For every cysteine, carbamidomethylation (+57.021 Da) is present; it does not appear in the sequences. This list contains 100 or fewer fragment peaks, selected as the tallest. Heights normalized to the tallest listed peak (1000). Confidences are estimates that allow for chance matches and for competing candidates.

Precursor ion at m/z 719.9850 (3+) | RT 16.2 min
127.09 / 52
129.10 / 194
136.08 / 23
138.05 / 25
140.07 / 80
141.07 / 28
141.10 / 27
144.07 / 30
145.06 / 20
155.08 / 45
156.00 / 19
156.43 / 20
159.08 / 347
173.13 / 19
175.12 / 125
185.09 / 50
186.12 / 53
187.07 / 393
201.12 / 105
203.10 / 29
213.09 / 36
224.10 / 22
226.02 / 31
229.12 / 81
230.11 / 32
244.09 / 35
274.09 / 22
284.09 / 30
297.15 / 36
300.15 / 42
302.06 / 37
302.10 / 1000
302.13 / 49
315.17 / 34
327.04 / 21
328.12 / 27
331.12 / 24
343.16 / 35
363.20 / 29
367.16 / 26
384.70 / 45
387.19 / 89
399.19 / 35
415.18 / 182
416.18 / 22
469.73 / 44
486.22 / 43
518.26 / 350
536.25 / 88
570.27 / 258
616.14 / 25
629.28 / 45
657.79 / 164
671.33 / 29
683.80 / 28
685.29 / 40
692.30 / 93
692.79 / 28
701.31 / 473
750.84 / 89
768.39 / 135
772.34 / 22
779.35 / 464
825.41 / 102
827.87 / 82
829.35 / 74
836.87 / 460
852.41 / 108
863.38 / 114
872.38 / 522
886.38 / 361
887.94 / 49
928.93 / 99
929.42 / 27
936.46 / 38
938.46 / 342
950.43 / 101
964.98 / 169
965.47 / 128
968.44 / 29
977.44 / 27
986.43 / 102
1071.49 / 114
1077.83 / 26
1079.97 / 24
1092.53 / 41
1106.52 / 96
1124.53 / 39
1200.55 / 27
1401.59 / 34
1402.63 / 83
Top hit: DADLADGVSGGEGKGGSDGGGSHR - confident
Formula: C83H132N30O38
Calculated mass: 2156.9319 Da
Error: +0.6 ppm
Matched intensity: 68%
Bonds covered: 17 of 23
Source protein: CD99 antigen (CD99, P14209)
Location: 92-115
Species: Homo sapiens
Stretches of unproven order: D1-A2, G13-K14, G19-H23
Peak assignments: y1 = 175.12; y6 = 570.27; y7 = 685.29; y7²⁺ = 343.16; y8 = 772.34; y9 = 829.35; y10 = 886.38; y12 = 1071.49; y12²⁺ = 536.25; y13 = 1200.55; y14²⁺ = 629.28; y15²⁺ = 657.79; y16 = 1401.59; y16²⁺ = 701.31; y17²⁺ = 750.84; y18²⁺ = 779.35; y19²⁺ = 836.87; y20²⁺ = 872.38; y21²⁺ = 928.93; y22²⁺ = 986.43; b2 = 187.07; b3 = 302.10; b4 = 415.18; b5 = 486.22; y16-H2O²⁺ = 692.30; y16-NH3²⁺ = 692.79; y19-H2O²⁺ = 827.87; y20-H2O²⁺ = 863.38; y22-H2O²⁺ = 977.44; b3-H2O = 284.09; a2 = 159.08; a4 = 387.19; internal-SG = 145.06; internal-GK = 186.12; internal-DL-CO = 201.12; internal-DL = 229.12; internal-ADG = 244.09; internal-EGK-H2O = 297.15; internal-ADL = 300.15; internal-EGK = 315.17; internal-SGGE = 331.12

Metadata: The sample was taken from Homo sapiens. Sample details: material: urine; clinical group: healthy; extract: protein fraction (ultrafiltration retentate, digested); fraction: fraction 6; method: LC-MS/MS, Q Exactive. Acquired with HCD fragmentation.